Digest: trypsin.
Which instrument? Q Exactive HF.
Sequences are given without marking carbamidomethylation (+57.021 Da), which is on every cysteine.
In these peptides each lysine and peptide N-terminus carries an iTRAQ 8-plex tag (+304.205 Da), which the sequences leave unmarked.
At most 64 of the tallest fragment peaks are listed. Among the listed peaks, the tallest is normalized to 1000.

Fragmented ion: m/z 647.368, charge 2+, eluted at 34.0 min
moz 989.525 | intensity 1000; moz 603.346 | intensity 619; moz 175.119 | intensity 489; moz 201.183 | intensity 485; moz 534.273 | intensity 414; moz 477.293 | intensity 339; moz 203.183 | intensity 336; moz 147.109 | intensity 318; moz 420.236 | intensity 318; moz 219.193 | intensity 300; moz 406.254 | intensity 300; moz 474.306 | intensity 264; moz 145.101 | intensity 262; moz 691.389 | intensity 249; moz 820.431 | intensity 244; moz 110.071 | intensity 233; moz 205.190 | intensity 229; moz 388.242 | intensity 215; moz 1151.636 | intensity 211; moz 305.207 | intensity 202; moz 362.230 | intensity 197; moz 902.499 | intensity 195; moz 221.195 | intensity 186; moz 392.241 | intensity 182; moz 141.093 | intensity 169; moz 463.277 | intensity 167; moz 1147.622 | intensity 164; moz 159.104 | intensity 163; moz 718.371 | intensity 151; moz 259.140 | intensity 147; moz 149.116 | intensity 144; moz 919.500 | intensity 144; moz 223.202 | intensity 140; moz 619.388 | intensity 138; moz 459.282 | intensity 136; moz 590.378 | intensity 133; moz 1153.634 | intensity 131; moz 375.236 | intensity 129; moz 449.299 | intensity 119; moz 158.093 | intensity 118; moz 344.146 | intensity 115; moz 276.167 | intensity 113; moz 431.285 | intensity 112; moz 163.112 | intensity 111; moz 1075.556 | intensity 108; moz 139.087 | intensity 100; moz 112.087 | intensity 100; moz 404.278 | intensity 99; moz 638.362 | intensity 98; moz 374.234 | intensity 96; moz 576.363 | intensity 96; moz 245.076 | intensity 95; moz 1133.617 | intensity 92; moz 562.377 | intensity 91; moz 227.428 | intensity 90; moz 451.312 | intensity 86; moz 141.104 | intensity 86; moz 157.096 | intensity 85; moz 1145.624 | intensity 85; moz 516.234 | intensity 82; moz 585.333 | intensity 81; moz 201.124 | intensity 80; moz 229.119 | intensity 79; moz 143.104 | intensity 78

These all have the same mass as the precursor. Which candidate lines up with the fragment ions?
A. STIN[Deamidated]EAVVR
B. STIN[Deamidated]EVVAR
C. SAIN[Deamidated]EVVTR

The answer is SAIN[Deamidated]EVVTR, option C.

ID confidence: almost certain
Labelled peaks: 175.12 y1, 276.17 y2, 375.24 y3, 474.31 y4, 603.35 y5, 718.37 y6, 902.50 y8, 392.24 b1, 463.28 b2, 576.36 b3, 691.39 b4, 820.43 b5, 919.50 b6, 158.09 y1-NH3, 259.14 y2-NH3, 585.33 y5-H2O, 638.36 parent-H2O(2+), 344.15 int N[Deamidated]EV, 112.09 immonium R-NH3